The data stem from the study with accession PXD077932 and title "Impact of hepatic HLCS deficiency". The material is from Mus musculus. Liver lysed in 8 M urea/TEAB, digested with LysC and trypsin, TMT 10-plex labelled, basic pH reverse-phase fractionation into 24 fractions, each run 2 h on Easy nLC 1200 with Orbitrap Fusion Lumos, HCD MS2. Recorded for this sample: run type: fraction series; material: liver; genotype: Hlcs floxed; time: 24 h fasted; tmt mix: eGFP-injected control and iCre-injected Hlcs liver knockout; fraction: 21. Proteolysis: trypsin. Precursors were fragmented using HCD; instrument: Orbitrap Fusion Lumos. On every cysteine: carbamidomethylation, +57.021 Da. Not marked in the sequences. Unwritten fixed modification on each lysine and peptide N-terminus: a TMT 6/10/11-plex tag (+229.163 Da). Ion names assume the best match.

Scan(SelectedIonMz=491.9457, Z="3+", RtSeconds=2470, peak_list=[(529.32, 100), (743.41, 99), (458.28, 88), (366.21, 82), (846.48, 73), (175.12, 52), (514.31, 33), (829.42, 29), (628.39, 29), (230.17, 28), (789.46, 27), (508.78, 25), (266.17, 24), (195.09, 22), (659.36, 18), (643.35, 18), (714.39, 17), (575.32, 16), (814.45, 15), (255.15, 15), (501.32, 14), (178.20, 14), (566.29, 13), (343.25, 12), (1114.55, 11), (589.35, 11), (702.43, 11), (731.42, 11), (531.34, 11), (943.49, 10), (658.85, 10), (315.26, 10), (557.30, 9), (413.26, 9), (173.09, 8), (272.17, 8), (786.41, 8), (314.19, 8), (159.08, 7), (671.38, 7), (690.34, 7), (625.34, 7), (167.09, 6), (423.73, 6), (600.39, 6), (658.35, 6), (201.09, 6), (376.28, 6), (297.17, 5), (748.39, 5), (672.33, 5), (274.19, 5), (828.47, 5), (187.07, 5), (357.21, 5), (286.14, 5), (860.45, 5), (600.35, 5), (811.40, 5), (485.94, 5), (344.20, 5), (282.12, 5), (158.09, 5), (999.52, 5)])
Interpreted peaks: 175.12 [y1 +R] | 531.34 [y4 +TVR] | 266.17 [y4++] | 731.42 [y6 +AE] | 366.21 [y6++] | 423.73 [y7++ +D] | 508.78 [y9++ +AV] | 566.29 [y10++ +D] | 343.25 [b1 +I] | 458.28 [b2 +D] | 529.32 [b3 +A] | 628.39 [b4 +V] | 743.41 [b5 +D] | 814.45 [b6 +A] | 943.49 [b7 +E] | 158.09 [y1-NH3] | 314.19 [y2-NH3] | 413.26 [y3-NH3] | 514.31 [y4-NH3] | 643.35 [y5-NH3] | 714.39 [y6-NH3] | 357.21 [y6-H2O++] | 829.42 [y7-NH3] | 999.52 [y9-NH3] | 1114.55 [y10-NH3] | 315.26 [a1] | 501.32 [a3] | 600.39 [a4] | 485.94 [parent-H2O+++] | 159.08 [int(DA-CO)] | 173.09 [int(AE-CO)] | 187.07 [int(DA)] | 201.09 [int(AE)] | 286.14 [int(DAV)] | 230.17 [cleaved tag]
Peptide: IDAVDAETVRR [99%]
Modifications: only the fixed ones | Molecular formula: C59[13C]4H109N18[15N]O21